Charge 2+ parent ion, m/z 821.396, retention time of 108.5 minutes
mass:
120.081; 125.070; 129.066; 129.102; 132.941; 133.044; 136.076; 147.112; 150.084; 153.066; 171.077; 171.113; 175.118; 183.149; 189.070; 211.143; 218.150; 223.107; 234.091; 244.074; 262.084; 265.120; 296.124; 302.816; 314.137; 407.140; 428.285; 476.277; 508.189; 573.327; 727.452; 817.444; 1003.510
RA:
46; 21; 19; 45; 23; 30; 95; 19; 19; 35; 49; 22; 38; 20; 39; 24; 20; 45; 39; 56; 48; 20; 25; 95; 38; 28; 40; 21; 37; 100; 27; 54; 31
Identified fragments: 147.112 is y(1); 476.277 is y(4); 573.327 is y(5); 817.444 is y(7); 1003.510 is y(9); 262.084 is b(2); 129.102 is y(1)-H2O; 244.074 is b(2)-H2O; 407.140 is b(3)-H2O; 508.189 is b(4)-H2O; 133.044 is a(1); 234.091 is a(2); 171.113 is internal-LG; 265.120 is internal-TY; 296.124 is internal-PSE-H2O; 314.137 is internal-PSE; 120.081 is Imm-F; 136.076 is Imm-Y
Sequence: C(cam)TYTLGEPFPSEIK
Match confidence: 90%
Modifications: carbamidomethylation on C1
Formula: C74H112N16O24S
Bonds covered: 6 of 13
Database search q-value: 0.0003
From protein: Lipoprotein (PMI1798, B4EZG5)
Taxon: Proteus mirabilis
Precursor neutral mass: 1640.777 Da

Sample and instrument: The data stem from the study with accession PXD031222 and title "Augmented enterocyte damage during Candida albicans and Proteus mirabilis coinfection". The study covers Candida albicans and Proteus mirabilis HI4320. Proteolysis: trypsin. The spectra were recorded on Q Exactive HF.